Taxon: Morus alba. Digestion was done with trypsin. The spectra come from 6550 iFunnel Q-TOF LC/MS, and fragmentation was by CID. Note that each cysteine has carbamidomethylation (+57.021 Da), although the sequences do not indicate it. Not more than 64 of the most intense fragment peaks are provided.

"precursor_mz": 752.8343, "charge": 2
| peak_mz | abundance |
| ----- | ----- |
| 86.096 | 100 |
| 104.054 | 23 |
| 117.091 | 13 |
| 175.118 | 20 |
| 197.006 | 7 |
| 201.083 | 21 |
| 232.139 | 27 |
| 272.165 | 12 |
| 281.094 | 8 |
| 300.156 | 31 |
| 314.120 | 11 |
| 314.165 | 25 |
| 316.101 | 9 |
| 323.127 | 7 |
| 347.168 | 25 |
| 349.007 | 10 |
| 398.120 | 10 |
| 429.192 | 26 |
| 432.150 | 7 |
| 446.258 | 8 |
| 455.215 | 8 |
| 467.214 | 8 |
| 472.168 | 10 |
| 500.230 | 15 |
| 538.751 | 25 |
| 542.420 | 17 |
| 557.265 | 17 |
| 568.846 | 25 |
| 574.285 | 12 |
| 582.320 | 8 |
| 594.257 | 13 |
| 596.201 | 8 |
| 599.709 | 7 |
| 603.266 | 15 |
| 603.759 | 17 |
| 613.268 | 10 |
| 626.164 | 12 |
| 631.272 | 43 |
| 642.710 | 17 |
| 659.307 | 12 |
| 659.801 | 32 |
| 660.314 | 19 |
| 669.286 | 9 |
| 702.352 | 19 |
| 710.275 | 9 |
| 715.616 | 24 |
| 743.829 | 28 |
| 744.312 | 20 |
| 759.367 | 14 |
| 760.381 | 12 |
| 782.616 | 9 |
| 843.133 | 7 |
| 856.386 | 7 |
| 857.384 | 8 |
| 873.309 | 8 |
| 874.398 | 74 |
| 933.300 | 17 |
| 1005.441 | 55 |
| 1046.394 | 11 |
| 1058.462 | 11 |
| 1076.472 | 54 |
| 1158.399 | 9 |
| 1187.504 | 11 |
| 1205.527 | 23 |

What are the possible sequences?
DAIEAMN[+0.9840]GQNLDGR (99%)

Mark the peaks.
86.096 = imm. L/I | 104.054 = imm. M | 175.118 = y1 | 232.139 = y2 | 272.165 = a3 | 300.156 = b3 | 347.168 = y3 | 429.192 = b4 | 432.150 = int(MN[+0.9840]GQ) | 500.230 = b5 | 538.751 = y10^2 | 557.265 = y5-NH3 | 574.285 = y5 | 594.257 = y11-H2O^2 | 603.266 = y11^2 | 613.268 = b6-H2O | 631.272 = b6 | 659.801 = y12^2 | 702.352 = y6 | 743.829 = precursor-H2O^2 | 744.312 = precursor-NH3^2 | 759.367 = y7 | 856.386 = y8-H2O | 857.384 = y8-NH3 | 874.398 = y8 | 1005.441 = y9 | 1058.462 = y10-H2O | 1076.472 = y10 | 1187.504 = y11-H2O | 1205.527 = y11

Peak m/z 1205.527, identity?
m/z 1205.527 is y11: the last 11 residues (EAMNGQNLDGR), charge 1+.